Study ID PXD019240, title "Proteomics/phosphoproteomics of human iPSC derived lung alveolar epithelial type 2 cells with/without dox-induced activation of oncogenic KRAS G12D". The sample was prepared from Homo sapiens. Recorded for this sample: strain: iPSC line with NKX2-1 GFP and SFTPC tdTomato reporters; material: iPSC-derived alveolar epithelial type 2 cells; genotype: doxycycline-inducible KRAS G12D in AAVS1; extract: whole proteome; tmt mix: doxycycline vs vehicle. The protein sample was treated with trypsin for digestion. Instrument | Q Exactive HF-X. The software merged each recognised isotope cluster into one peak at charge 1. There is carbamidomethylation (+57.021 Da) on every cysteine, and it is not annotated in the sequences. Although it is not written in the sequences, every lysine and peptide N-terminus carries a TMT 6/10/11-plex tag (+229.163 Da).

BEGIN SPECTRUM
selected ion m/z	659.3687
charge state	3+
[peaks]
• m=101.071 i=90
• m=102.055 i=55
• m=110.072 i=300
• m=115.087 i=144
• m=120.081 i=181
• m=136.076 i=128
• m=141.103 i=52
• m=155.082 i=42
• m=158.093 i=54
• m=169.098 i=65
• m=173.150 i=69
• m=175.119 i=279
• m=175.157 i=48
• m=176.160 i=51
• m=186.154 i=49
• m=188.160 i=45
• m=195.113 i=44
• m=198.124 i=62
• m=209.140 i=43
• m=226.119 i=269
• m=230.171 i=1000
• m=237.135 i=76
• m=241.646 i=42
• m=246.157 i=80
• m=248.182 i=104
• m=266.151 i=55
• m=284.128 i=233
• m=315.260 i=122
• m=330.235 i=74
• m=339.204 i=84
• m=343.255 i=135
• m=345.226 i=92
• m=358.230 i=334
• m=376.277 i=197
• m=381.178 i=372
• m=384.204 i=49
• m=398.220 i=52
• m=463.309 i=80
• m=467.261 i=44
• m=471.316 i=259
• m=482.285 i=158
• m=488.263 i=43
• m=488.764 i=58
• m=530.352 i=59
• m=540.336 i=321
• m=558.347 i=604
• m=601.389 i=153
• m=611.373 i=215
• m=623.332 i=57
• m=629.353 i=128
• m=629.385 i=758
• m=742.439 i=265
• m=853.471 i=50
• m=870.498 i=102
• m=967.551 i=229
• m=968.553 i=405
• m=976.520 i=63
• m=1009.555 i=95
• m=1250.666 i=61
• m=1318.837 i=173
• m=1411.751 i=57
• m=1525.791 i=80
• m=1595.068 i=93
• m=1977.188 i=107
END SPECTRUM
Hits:
* QLSAPPADPQLFHVAR: near certain, 99%
Modified residues: only the fixed ones
Molecular formula: C87[13C]4H143N24[15N]O24
Monoisotopic mass: 1975.0842 Da
Mass error: +0.0 ppm
Bonds covered: 13 of 15
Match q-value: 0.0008
Source protein: Isoform 3 of Cysteine--tRNA ligase, cytoplasmic (CARS1, P49589-3)
Protein's organism: Homo sapiens
Neutral mass: 1975.084 Da
Order taken from the database: P6-D8
Interpreted peaks:
immonium Q	101.071
immonium H	110.072
immonium F	120.081
internal AP-CO	141.103
y1-NH3	158.093
internal AP	169.098
y1	175.119
internal PP	195.113
internal PQ-CO	198.124
internal HV-CO	209.140
internal PQ	226.119
tag ion	230.171
internal HV	237.135
y4++	241.646
y2	246.157
internal APP	266.151
a1	330.235
internal PQL	339.204
y3	345.226
b1	358.230
internal PPAD	381.178
internal FHV	384.204
internal LFH	398.220
b2	471.316
y4	482.285
a3	530.352
b3-H2O	540.336
b3	558.347
a4	601.389
b4-H2O	611.373
internal PQLFH	623.332
y5	629.353
b4	629.385
y6	742.439
y7-NH3	853.471
y7	870.498
y8	967.551
b8	1009.555
y11	1250.666